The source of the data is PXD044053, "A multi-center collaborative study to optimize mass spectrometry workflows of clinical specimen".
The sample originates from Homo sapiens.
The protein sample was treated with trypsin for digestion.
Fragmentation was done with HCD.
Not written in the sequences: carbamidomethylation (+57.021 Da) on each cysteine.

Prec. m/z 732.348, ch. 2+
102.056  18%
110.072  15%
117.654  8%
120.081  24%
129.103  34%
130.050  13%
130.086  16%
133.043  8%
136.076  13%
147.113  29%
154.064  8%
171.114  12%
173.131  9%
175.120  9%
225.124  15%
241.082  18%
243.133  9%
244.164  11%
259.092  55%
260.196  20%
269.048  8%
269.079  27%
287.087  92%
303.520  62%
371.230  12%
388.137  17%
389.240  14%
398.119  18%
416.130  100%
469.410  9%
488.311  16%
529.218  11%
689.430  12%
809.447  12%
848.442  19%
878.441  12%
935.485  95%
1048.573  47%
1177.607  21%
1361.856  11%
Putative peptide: (+42.01)-DEELSCTVVELK
ID confidence: favoured, 65%
Observed mass: 1462.681 Da
Ions assigned: imm. E at 102.056, y1-H2O at 129.103, a1 at 130.050, y1-NH3 at 130.086, imm. C(cam) at 133.043, y1 at 147.113, int. EL-H2O at 225.124, int. EL at 243.133, a2 at 259.092, y2 at 260.196, b2-H2O at 269.079, b2 at 287.087, y3-H2O at 371.230, a3 at 388.137, y3 at 389.240, b3-H2O at 398.119, b3 at 416.130, y4 at 488.311, b4 at 529.218, y7 at 848.442, y8 at 935.485, y9 at 1048.573, y10 at 1177.607